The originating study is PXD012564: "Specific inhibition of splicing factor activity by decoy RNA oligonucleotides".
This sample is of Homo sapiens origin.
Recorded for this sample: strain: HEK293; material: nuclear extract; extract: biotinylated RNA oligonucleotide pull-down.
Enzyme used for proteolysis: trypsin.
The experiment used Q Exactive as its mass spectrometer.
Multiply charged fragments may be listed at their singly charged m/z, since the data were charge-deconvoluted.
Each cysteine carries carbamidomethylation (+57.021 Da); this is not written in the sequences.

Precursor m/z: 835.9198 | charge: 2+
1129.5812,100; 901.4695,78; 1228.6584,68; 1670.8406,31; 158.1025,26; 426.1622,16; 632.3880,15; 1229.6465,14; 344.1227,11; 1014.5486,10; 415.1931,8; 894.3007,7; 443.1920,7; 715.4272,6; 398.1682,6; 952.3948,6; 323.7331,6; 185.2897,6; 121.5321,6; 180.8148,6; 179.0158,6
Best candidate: NGDGVVDIGELQEGLR (0.90)
Modifications: none
Chemical formula: C69H115N21O27
Mass error: -1.2 ppm
Cleavages seen: 5 of 15
Observed mass: 1669.825 Da
Order not fixed by the main ion series: N1-G4, G9-R16
Peaks accounted for: b4 at 344.1227, a5 at 415.1931, b5-17 at 426.1622, b5 at 443.1920, y8 at 901.4695, y9 at 1014.5486, y10 at 1129.5812, y11 at 1228.6584, precursor at 1670.8406